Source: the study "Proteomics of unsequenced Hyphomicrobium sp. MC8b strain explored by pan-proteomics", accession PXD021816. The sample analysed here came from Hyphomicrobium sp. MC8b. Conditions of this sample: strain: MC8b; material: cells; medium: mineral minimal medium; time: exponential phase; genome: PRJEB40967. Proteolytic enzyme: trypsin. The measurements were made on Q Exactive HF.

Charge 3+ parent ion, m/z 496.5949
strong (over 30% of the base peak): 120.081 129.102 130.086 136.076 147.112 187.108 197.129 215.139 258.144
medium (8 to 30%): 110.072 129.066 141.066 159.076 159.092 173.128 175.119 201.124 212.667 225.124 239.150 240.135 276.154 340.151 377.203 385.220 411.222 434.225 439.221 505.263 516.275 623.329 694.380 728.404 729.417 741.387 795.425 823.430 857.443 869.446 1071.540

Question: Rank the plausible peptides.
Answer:
#1 ELDVVREAAAGTEK (confident, 99%)

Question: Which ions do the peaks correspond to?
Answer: 129.102 y1-H2O, 130.086 y1-NH3, 147.112 y1, 215.139 a2, 225.124 b2-H2O, 258.144 y2-H2O, 276.154 y2, 340.151 b3-H2O, 377.203 y3, 385.220 int. VRE, 434.225 y4, 439.221 b4-H2O, 505.263 y5, 516.275 y10^2, 623.329 y12^2, 694.380 b6-H2O, 823.430 b7-H2O

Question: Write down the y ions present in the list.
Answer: y1, y2, y3, y4, y5, y10 and y12.

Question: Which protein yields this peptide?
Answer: Adenylosuccinate synthetase (purA, A0A1I7MZU5, Hyphomicrobium facile), residues 113 to 126.

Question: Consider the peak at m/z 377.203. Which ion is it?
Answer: The annotation at m/z 377.203 is y3, which stands for the last 3 residues (TEK), charge 1+.